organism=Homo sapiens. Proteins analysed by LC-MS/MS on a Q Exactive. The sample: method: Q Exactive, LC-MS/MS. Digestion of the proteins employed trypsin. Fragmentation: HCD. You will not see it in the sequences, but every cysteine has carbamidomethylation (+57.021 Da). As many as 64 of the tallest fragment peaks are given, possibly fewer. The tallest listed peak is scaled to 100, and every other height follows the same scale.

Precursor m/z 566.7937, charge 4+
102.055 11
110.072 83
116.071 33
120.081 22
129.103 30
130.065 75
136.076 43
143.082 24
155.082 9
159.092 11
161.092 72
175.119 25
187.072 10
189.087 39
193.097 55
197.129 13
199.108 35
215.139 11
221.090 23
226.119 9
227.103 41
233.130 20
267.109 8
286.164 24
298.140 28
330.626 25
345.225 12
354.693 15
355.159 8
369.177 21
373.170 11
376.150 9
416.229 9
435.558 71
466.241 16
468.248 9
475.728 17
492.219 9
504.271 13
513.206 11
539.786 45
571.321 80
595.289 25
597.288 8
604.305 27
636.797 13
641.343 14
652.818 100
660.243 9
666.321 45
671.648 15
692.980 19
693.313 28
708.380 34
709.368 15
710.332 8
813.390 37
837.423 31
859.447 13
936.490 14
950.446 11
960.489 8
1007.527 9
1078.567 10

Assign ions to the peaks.
- 102.06: immonium E
- 110.07: immonium H
- 136.08: immonium Y
- 159.09: immonium W
- 175.12: y1
- 193.10: a2
- 221.09: b2
- 226.12: internal-AGP
- 286.16: y5^2
- 298.14: internal-PEA
- 345.23: y3
- 354.69: y6^2
- 369.18: internal-PEAA
- 435.56: y12^3
- 468.25: internal-PEAAV
- 504.27: y9^2
- 539.79: y10^2
- 571.32: y5
- 597.29: internal-PEAAVE
- 604.31: y11^2
- 708.38: y6
- 837.42: y7
- 859.45: b8
- 936.49: y8
- 960.49: b9
- 1007.53: y9
- 1078.57: y10

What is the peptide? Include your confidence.
GYVKAGPWTPEAAVEHPEAVR (almost certain)
Probably mixed in: TSPYDHM(+15.99)LPGAEHFAEYAGR [z=4] - b2 189.09, y4 466.24, y5 595.29, y6 666.32, y7 813.39, y8 950.45